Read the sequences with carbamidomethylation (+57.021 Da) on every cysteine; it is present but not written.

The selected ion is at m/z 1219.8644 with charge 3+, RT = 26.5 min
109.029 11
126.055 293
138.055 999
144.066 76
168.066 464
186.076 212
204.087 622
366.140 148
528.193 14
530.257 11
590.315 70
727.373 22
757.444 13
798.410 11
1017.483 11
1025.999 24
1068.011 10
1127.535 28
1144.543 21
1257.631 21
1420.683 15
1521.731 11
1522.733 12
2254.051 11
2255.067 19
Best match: SSLNQTYICSVAHPASSTK with an N-glycan of about 1607 Da, composition not settled
Certainty: very likely
Could also be: nothing close
Precursor neutral mass: 3656.571 Da
Peaks accounted for:
109.029 11 none
126.055 293 none
138.055 999 oxonium HexNAc fragment
144.066 76 oxonium HexNAc fragment
168.066 464 oxonium HexNAc-2H2O
186.076 212 oxonium HexNAc-H2O
204.087 622 oxonium HexNAc
366.140 148 oxonium HexHexNAc
528.193 14 oxonium Hex2HexNAc
530.257 11 b5
590.315 70 y6
727.373 22 y7
757.444 13 none
798.410 11 y8
1017.483 11 none
1025.999 24 Y0^2
1068.011 10 none
1127.535 28 none
1144.543 21 y11
1257.631 21 y12
1420.683 15 y13
1521.731 11 y14
1522.733 12 y14 iso1
2254.051 11 Y1
2255.067 19 Y1 iso1

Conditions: Sample organism: Equus caballus. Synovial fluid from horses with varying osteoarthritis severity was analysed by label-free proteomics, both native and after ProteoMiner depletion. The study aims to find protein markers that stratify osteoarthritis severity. Conditions of this sample: material: synovial fluid; extract: native (no depletion). Digested with trypsin. These spectra were measured on Q Exactive.